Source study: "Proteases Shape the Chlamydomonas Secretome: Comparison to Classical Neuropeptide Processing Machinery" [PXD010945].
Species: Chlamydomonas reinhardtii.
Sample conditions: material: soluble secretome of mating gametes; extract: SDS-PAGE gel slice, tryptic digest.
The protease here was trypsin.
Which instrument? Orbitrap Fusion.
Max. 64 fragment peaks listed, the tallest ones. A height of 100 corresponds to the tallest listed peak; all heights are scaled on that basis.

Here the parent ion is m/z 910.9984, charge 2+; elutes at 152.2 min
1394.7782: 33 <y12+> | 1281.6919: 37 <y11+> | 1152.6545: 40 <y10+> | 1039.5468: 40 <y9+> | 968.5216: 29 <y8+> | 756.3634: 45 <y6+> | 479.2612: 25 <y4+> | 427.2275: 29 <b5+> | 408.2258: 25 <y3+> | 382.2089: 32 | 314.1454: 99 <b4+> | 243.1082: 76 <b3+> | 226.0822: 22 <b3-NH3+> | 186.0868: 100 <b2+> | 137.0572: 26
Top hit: NAGALLELALVNYAFNK
Posterior probability: 99%
Also possible: none
Formula: C84H133N21O24; Monoisotopic mass: 1819.9832 Da; Precursor mass error: -0.5 ppm; Explained intensity: 91%; From protein: serine--tRNA ligase (CHLRE_02g082877v5, A0A2K3E0P9); Location: 153-169; Measured neutral mass: 1819.982 Da; Residues the ladder does not order: N1-A2, L10-V11, N12-Y13, F15-K17